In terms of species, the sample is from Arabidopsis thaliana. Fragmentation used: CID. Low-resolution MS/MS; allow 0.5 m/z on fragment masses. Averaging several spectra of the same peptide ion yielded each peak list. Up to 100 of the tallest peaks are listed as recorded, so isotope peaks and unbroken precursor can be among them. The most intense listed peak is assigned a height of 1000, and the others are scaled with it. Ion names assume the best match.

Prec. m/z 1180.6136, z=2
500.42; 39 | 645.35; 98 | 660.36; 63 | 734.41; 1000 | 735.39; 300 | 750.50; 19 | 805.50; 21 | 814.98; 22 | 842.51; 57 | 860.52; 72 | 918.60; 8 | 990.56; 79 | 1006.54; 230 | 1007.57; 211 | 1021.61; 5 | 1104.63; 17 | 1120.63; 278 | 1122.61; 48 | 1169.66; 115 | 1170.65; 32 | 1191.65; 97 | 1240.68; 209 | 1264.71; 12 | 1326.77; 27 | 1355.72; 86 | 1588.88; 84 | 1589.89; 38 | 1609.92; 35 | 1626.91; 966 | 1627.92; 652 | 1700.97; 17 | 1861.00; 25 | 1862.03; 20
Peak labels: 500.42 b3, 660.36 b4, 734.41 y7, 735.39 y7 iso1, 842.51 b6-H2O, 860.52 b6, 990.56 b7-NH3, 1006.54 y8, 1007.57 b7, 1120.63 b8, 1169.66 y9, 1170.65 y9 iso1, 1191.65 b9, 1240.68 y10, 1326.77 a10, 1609.92 b11-NH3, 1626.91 b11, 1627.92 b11 iso1, 1700.97 y14, 1861.00 y15, 1862.03 y15 iso1
Putative IDs: {"(+144.10)-QVQC(+57.02)ISFIAYK(+144.10)PPSFTDA": "90%"}
Protein match: Ribulose bisphosphate carboxylase small subunit 1B, chloroplastic (RBCS-1B, P10796)
Protein positions: 164-181